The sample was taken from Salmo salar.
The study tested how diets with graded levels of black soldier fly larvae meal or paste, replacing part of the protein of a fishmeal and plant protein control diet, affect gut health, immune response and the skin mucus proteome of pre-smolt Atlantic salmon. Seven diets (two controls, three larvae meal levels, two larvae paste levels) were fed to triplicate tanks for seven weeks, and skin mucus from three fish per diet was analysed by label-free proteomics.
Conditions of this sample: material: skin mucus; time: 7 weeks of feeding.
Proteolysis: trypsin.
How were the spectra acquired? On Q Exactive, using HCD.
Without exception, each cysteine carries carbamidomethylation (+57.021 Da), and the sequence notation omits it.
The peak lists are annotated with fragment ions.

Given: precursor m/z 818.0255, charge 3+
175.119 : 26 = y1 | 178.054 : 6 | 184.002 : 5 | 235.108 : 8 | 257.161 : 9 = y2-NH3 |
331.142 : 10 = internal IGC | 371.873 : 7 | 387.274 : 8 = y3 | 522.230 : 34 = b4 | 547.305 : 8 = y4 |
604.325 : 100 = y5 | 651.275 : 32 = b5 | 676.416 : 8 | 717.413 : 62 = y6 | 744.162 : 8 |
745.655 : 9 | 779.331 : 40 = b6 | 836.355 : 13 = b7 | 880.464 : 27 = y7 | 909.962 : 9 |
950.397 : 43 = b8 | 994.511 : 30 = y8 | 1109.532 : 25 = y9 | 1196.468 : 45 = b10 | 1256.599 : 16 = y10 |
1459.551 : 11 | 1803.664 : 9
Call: RYSDEQGNMDFDNYIGCLVR - 99%
Precursor error: -1.5 ppm
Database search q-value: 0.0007
Protein's organism: Salmo salar
Observed mass: 2451.055 Da